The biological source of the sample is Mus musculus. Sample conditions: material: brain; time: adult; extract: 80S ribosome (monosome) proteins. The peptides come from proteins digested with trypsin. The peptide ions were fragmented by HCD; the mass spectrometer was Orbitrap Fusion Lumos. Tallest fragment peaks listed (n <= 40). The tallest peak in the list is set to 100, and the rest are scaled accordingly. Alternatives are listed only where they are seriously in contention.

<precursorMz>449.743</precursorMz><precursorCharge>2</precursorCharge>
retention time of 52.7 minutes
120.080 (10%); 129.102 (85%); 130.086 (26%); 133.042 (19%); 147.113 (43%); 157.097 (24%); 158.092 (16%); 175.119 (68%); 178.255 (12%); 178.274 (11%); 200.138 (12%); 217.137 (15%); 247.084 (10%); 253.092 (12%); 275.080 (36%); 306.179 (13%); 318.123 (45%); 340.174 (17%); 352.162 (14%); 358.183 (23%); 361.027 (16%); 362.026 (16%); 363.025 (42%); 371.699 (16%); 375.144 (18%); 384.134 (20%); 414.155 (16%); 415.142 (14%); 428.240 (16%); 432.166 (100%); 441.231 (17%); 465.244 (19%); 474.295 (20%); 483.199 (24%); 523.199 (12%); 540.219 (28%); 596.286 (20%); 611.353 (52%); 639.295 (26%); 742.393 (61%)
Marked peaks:
m/z 129.102: a1
m/z 130.086: y1-17
m/z 147.113: y1
m/z 157.097: b1
m/z 306.179: y5^2
m/z 352.162: int HDV
m/z 371.699: y6^2
m/z 384.134: int MHD
m/z 441.231: prec-17^2
m/z 465.244: int HDVI
m/z 474.295: y4
m/z 483.199: int MHDV
m/z 540.219: b4
m/z 611.353: y5
m/z 639.295: b5
m/z 742.393: y6
Leading candidate: (carb)-IMHDVIK - 0.85; none of these - 0.15
Modifications: carbamylation on the N-terminus | Intensity explained: 46% | Bond coverage: 6 of 6 | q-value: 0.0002 | Organism: Mus musculus | Precursor neutral mass: 897.471 Da